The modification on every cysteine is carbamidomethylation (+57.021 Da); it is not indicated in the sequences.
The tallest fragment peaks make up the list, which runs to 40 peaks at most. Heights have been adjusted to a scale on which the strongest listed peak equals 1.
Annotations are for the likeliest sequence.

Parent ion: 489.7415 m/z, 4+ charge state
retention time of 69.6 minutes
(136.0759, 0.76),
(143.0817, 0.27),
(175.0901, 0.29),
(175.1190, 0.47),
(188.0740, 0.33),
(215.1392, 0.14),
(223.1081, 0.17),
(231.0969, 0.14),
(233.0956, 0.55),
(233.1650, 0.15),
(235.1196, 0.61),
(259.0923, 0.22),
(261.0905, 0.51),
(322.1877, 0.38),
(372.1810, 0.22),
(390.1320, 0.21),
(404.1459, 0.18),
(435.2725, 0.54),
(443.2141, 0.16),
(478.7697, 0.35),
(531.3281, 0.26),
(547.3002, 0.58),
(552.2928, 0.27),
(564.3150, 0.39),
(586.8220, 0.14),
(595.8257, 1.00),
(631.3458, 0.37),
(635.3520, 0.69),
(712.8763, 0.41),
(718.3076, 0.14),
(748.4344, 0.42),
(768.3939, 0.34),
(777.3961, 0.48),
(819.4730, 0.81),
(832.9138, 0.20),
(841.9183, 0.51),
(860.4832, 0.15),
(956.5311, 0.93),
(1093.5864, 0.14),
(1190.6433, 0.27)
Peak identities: no ion series assigned
Peptide: unknown
Observed mass: 1954.937 Da

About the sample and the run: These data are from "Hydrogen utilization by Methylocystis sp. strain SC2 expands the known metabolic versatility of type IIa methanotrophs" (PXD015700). Taxon: Methylocystis hydrogenophila. Conditions of this sample: strain: SC2; material: cells. The digest was prepared with trypsin. The measurements were made on Q Exactive.